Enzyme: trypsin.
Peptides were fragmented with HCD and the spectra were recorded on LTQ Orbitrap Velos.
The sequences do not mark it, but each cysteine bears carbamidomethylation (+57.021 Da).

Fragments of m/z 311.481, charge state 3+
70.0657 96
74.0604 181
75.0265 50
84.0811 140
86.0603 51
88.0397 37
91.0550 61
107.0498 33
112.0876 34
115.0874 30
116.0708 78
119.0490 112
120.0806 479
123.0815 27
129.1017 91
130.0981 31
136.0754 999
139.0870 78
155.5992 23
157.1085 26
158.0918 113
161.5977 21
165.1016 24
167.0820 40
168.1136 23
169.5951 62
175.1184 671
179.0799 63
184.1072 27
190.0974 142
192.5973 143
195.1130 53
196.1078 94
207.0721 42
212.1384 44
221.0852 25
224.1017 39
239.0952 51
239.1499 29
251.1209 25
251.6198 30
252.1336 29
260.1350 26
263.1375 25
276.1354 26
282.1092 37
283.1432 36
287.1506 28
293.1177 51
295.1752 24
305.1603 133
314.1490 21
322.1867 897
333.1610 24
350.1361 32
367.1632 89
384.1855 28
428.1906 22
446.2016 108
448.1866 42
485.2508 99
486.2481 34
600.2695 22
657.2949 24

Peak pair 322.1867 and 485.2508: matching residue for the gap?
For a gap of 163.0641, the match is tyrosine (Y), with residue mass 163.0633.

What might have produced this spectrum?
M(ox)KGDYFR [98%]

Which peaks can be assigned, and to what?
{"84.0811": "imm. K-NH3", "88.0397": "imm. D", "112.0876": "imm. R-NH3", "120.0806": "imm. F", "136.0754": "imm. Y", "157.1085": "y1-H2O", "158.0918": "y1-NH3", "161.5977": "y2^2", "167.0820": "b3^2", "175.1184": "y1", "212.1384": "b2-CH4SO", "276.1354": "b2", "305.1603": "a3", "322.1867": "y2", "333.1610": "b3", "384.1855": "b4-CH4SO", "448.1866": "b4", "485.2508": "y3", "600.2695": "y4", "657.2949": "y5"}

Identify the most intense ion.
Peak at m/z 136.0754, assigned imm. Y: the immonium ion of tyrosine.

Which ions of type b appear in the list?
b2, b3 and b4.

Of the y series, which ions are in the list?
y1, y2, y3, y4 and y5.